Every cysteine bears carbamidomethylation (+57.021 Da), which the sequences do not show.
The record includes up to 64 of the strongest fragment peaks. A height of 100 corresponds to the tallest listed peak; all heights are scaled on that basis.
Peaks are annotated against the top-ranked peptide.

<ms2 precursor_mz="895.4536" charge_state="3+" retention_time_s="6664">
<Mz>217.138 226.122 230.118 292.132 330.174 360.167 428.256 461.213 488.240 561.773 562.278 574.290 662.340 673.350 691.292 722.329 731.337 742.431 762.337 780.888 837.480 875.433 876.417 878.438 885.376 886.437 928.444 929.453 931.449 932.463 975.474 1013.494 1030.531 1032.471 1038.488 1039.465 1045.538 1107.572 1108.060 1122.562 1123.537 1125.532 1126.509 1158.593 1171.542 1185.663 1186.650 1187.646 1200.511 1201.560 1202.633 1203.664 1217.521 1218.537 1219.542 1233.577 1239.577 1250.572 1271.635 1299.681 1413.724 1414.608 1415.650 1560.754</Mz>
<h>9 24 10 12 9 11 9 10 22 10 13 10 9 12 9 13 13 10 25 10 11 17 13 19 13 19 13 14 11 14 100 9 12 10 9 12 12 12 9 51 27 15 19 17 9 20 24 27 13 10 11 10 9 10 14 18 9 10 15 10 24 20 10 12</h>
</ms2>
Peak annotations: a2 = 217.14, b4 = 461.21, y9(2+) = 488.24, y10(2+) = 561.77, y10(2+) isotope = 562.28, b5 = 574.29, y6 = 662.34, b6 = 673.35, b9 = 931.45, y9 = 975.47, b10-17 = 1013.49, b10 = 1030.53, y10 = 1122.56, b11 = 1158.59, y11-17 = 1233.58, y11 = 1250.57
Putative peptide: LMSELVSNGVQIYQFPTDDDTIAK
Confidence in the match: strong
Runners-up: n/a
Share of listed intensity explained: 33%
Backbone bonds with an ion: 10 of 23
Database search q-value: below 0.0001
Observed mass: 2683.339 Da
Order not shown by the fragments: L1-E4, S7-G9, I12-Y13, P16-D18, D19-K24

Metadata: Material from Homo sapiens was analysed. Experimental condition: strain: HK-2; material: cells. The protease here was trypsin. Instrument: Q Exactive, HCD.